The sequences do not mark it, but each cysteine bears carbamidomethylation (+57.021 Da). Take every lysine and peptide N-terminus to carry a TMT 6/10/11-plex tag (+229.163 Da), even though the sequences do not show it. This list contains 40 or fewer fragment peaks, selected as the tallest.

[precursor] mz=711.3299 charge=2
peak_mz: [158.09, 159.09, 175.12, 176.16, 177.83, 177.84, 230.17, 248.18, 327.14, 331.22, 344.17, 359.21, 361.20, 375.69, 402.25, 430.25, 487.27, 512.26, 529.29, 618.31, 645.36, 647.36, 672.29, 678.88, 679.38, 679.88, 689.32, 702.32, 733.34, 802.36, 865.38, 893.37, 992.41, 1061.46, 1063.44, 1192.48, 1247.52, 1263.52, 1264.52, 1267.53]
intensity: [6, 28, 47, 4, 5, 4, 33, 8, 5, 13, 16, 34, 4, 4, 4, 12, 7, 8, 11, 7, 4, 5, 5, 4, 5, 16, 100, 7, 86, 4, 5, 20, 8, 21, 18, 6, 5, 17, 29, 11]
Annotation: y1 +R (175.12), y2 +W (361.20), y4 +PA (529.29), y5 +C (689.32), y8 +GMD (992.41), y9 +A (1063.44), b1 +E (359.21), b2 +A (430.25), b3 +G (487.27), b4 +M (618.31), b5 +D (733.34), b6 +C (893.37), b8 +PA (1061.46), y1-NH3 (158.09), y2-NH3 (344.17), y4-NH3 (512.26), y5-NH3 (672.29), a1 (331.22), a2 (402.25), a6 (865.38), precursor-H2O 2+ (702.32), immonium W (159.09), intact tag (230.17)
Best candidate: EAGMDCPAWR, probability 99%
Modified residues: only the fixed ones
Chemical formula: C57[13C]4H93N16[15N]O18S2
Matched intensity: 79%
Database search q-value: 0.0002
Neutral mass: 1420.645 Da
Order not fixed by the main ion series: P7-A8

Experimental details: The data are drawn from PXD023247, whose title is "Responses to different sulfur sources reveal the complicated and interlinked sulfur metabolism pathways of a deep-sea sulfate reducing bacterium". Sample organism: Oceanidesulfovibrio marinus. Recorded for this sample: run type: fraction series; strain: CS1; material: cells. Digest: trypsin. Mass spectrometer: Q Exactive Plus. Fragmentation method: HCD.